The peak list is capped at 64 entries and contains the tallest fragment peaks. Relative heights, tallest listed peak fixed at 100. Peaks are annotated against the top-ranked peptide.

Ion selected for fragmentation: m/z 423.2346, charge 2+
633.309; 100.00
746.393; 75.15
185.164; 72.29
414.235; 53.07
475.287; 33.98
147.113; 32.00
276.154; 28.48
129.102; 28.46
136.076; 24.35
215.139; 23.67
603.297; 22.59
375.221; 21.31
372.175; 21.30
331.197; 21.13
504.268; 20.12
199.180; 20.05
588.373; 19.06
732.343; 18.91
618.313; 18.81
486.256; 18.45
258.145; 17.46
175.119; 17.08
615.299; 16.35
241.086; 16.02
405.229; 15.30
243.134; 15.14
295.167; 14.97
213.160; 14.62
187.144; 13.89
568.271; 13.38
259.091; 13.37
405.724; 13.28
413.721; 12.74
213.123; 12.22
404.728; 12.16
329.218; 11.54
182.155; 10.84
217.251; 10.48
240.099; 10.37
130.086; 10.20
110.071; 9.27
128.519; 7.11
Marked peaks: y1 +K (147.113); y2 +E (276.154); y3 +V (375.221); y4 +E (504.268); y5 +E (633.309); y6 +L (746.393); b2 +VL (213.160); y1-H2O (129.102); y1-NH3 (130.086); y2-H2O (258.145); y4-H2O (486.256); y5-H2O (615.299); a2 (185.164); LE-CO internal (215.139); LE internal (243.134); EE internal (259.091); LEE internal (372.175)
Best match: VLEEVEK
Reliability: firm, 99%
PTMs: none | Molecular formula: C37H64N8O14 | Calculated monoisotopic mass: 844.4542 Da | Residues whose order the peaks leave open: none

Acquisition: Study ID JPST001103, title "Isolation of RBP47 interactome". Species of origin: Arabidopsis thaliana. The study asks whether the stress granule protein TSN acts as a scaffold for stress granule composition in Arabidopsis. GFP-RBP47 protein complexes were immunoprecipitated from leaves of wild-type and tsn1 tsn2 double knockout plants under normal (23°C) or heat stress (39°C, 60 min) conditions. Free-GFP plants were the control, with two biological replicates. Recorded for this sample: material: leaf; extract: anti-GFP immunoprecipitate, on-bead tryptic digest. The protein sample was treated with trypsin for digestion. Spectrometer: LTQ Orbitrap.